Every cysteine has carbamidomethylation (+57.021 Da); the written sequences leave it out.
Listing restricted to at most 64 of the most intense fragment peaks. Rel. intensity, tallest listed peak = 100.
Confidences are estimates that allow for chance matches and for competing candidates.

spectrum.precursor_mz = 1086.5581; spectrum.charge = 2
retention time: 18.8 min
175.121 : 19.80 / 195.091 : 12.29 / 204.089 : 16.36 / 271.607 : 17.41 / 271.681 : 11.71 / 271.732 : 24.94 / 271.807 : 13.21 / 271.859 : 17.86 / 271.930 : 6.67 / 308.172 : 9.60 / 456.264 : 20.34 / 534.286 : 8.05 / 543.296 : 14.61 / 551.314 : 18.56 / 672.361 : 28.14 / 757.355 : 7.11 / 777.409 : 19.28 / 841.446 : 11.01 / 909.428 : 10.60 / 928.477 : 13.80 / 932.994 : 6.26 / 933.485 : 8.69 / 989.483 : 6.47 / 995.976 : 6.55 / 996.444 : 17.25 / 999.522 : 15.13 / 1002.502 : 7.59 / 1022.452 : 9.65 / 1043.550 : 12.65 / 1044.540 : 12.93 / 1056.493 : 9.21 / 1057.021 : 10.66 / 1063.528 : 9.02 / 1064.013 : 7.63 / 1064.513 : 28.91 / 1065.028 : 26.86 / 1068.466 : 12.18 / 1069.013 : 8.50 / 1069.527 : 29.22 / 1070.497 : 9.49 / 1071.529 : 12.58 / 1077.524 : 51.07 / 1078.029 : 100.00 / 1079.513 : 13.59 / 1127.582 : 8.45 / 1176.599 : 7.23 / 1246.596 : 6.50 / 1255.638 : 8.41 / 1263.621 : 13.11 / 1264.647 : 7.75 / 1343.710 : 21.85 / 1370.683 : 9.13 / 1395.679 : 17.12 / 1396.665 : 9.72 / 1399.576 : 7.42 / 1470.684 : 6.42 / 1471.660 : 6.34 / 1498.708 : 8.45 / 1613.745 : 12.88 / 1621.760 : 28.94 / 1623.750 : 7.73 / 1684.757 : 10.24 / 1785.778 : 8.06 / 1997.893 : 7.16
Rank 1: GHLSRPEAQSLSPYTTSANR - high, 90%
Elemental formula: C91H146N30O32 | Share of listed intensity explained: 35% | Taxon: Homo sapiens | Neutral mass: 2171.102 Da
Annotated peaks:
175.121: y1
909.428: y8
1395.679: y13
1621.760: y15
195.091: b2
308.172: b3
551.314: b5
777.409: b7
1063.528: b10
1176.599: b11
1263.621: b12
534.286: b5-NH3
1246.596: b12-NH3
1077.524: parent-H2O^2
1078.029: parent-NH3^2

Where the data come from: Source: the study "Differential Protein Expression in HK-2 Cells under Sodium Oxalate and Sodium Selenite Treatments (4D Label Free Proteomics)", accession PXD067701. Material from Homo sapiens was analysed. The sample: strain: HK-2; material: cells. Digested with trypsin. MS instrument: Q Exactive | fragmentation: HCD.